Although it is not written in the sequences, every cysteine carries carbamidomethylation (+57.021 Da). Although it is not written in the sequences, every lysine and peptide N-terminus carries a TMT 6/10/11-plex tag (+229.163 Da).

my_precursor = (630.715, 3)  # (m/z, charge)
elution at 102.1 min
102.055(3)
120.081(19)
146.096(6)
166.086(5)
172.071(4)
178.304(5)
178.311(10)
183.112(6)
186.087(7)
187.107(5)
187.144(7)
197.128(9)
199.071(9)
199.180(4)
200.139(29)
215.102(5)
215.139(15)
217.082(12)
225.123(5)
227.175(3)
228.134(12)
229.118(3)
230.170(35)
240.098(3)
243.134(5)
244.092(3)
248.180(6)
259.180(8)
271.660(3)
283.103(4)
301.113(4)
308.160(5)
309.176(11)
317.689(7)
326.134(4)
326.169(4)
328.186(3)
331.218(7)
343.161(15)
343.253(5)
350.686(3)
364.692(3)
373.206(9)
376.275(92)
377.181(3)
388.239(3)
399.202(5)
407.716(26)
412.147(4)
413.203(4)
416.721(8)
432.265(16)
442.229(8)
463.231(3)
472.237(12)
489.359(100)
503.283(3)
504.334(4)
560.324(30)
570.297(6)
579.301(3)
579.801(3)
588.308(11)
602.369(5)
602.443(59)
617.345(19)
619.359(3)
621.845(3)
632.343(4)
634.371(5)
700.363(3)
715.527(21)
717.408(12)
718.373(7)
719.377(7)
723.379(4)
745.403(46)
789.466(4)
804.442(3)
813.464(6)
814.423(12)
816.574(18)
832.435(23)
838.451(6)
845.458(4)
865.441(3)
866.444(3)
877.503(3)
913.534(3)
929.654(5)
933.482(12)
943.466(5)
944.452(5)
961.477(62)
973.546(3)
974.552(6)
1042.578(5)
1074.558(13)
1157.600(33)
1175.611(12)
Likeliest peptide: TTQGQSELTLLLK [99%]
Chemical formula: C78[13C]8H150N18[15N]2O26; Calculated mass: 1889.1239 Da; Share of listed intensity explained: 64%; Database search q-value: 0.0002; From protein: eIF5-mimic protein 2 (Bzw1, Q9CQC6); Organism: Mus musculus; Observed mass: 1889.123 Da; Termini: one end was not made by the enzyme; Order not fixed by the main ion series: none
Assignments: 376.275 (y1) | 489.359 (y2) | 602.443 (y3) | 715.527 (y4) | 816.574 (y5) | 929.654 (y6) | 331.218 (b1) | 432.265 (b2) | 560.324 (b3) | 617.345 (b4) | 745.403 (b5) | 832.435 (b6) | 961.477 (b7) | 1074.558 (b8) | 1175.611 (b9) | 814.423 (b6-18) | 943.466 (b7-18) | 944.452 (b7-17) | 1157.600 (b9-18) | 717.408 (a5) | 804.442 (a6) | 933.482 (a7) | 186.087 (int. QG) | 187.144 (int. LT-28) | 197.128 (int. LT-18) | 199.071 (int. SE-18) | 199.180 (int. LL-28) | 215.139 (int. LT) | 217.082 (int. SE) | 225.123 (int. EL-18) | 227.175 (int. LL) | 243.134 (int. EL) | 102.055 (imm E) | 230.170 (tag ion)

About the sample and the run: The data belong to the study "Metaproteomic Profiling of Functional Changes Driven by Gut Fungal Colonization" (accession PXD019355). The sample analysed here came from Mus musculus. Experimental condition: material: jejunal tissue. Proteins were digested with trypsin. MS2 spectra: HCD, acquired on Orbitrap Fusion Lumos.